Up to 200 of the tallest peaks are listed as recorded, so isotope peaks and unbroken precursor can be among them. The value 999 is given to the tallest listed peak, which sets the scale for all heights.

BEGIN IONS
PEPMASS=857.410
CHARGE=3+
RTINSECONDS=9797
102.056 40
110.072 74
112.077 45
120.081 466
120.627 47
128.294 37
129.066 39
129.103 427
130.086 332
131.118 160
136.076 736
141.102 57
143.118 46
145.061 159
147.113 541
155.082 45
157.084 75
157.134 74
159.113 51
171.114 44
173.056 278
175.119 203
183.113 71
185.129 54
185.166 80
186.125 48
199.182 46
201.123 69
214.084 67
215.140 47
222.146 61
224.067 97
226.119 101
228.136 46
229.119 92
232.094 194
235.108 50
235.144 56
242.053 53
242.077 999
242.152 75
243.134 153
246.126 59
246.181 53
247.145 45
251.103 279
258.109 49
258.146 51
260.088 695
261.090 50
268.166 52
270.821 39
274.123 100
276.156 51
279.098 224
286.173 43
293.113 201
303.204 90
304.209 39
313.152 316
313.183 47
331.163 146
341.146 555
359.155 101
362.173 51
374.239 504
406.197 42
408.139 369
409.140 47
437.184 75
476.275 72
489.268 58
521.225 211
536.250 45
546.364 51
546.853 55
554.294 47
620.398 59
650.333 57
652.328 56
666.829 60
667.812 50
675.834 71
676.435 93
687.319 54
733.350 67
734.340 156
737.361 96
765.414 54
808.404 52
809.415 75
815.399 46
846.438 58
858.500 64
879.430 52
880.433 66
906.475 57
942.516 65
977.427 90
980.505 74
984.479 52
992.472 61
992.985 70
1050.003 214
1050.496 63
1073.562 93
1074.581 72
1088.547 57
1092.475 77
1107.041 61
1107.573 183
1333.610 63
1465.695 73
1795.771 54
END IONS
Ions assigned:
- 147.11: y(1) +K
- 246.18: y(2) +V
- 303.20: y(3) +G
- 374.24: y(4) +A
- 489.27: y(5) +D
- 652.33: y(6) +Y
- 765.41: y(7) +L
- 880.43: y(8) +D
- 1107.57: y(10) +AR
- 554.29: y(10)^2+
- 675.83: y(12)^2+ +QD
- 1465.70: y(13) +D
- 733.35: y(13)^2+
- 846.44: y(15)^2+ +LI
- 1050.00: y(18)^2+ +DYE
- 173.06: b(2) +DG
- 260.09: b(3) +S
- 359.16: b(4) +V
- 992.47: b(9)
- 129.10: y(1)-18
- 130.09: y(1)-17
- 286.17: y(3)-17
- 666.83: y(12)-18^2+
- 242.08: b(3)-18
- 341.15: b(4)-18
- 145.06: a(2)
- 232.09: a(3)
- 331.16: a(4)
- 129.07: internal AG
- 201.12: internal ID-28
- 215.14: internal EL-28
- 228.14: internal AGV
- 229.12: internal ID
- 243.13: internal EL
- 251.10: internal DY-28
- 279.10: internal DY
- 293.11: internal YE
- 406.20: internal YEL
- 408.14: internal DYE
- 521.23: internal IDYE
- 102.06: imm E
- 136.08: imm Y
- 261.09: b(3) M+1
- 304.21: y(3) M+1
- 409.14: internal DYE M+1
- 1050.50: y(18)^2+ M+1
Peptide candidates:
* DGSVIDYELIDQDARDLYDAGVK [0.99]
Modified residues: none
Formula: C111H172N28O42
From protein: Annexin A2 (ANXA2, P07355)
Taxon: Homo sapiens
Stretches of unproven order: D1-G2, D6-E8, Q12-D13, A14-R15

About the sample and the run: Organism of origin: Homo sapiens. The sample: material: peripheral blood mononuclear cells; treatment: inflammatory stimulation; extract: nuclear proteins; method: Q Exactive LC-MS/MS. Fragmented by HCD.